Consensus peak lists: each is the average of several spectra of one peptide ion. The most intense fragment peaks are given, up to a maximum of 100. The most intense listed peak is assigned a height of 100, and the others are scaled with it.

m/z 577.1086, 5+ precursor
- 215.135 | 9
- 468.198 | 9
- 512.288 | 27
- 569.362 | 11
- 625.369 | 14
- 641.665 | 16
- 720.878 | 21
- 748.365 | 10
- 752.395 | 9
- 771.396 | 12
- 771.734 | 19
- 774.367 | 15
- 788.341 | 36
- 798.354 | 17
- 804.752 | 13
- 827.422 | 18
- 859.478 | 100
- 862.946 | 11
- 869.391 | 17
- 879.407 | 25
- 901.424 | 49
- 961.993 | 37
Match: IEEVVGFGKPTADVC(+57.02)GIHIPHISLHR
P(correct): 90%
Molecular formula: C129H205N37O36S
Calculated mass: 2880.5069 Da
Bond coverage: 8 of 25
Order not shown by the fragments: I1-V5, F7-K9, P10-T11, D13-I19, P20-H21, S23-R26
Interpreted peaks: 215.135 (a2), 468.198 (C(+57.02)GIH internal), 512.288 (y4), 625.369 (y5), 641.665 (y17 3+), 752.395 (y20 3+), 771.396 (y21 3+), 771.734 (y21 3+ 13C), 827.422 (y14 2+), 859.478 (y7), 862.946 (y15 2+), 961.993 (y17 2+)

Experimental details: Sample origin: Zea mays. The experiment used CID for fragmentation.